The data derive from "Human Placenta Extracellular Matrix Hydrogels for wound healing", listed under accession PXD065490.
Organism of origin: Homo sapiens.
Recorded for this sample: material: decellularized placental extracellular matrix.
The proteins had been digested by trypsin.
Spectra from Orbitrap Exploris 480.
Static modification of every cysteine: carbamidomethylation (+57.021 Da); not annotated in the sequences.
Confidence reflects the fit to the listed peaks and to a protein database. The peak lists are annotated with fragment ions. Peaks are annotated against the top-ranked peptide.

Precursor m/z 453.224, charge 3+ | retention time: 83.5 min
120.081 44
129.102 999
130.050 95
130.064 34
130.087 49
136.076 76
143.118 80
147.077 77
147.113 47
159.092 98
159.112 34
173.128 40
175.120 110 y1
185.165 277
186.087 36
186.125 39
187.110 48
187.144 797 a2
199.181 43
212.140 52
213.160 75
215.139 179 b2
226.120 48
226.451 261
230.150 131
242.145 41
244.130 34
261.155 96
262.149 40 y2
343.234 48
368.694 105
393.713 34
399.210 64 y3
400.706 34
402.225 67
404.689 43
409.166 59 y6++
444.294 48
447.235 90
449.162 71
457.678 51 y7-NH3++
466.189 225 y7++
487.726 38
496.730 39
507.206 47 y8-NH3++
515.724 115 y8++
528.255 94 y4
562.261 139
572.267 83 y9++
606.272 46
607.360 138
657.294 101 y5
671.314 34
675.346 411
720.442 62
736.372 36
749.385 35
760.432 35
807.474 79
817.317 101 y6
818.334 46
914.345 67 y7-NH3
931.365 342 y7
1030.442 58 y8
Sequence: TLLVNCEEHSR (near certain, 99%)
Monoisotopic mass: 1356.6456 Da; Intensity explained: 36%; Cleavages seen: 9 of 10; From protein: Collagen alpha-1(XV) chain (COL15A1, P39059); Residues: 174-184; Cleavage: one end was not made by the enzyme; Stretches of unproven order: T1-L2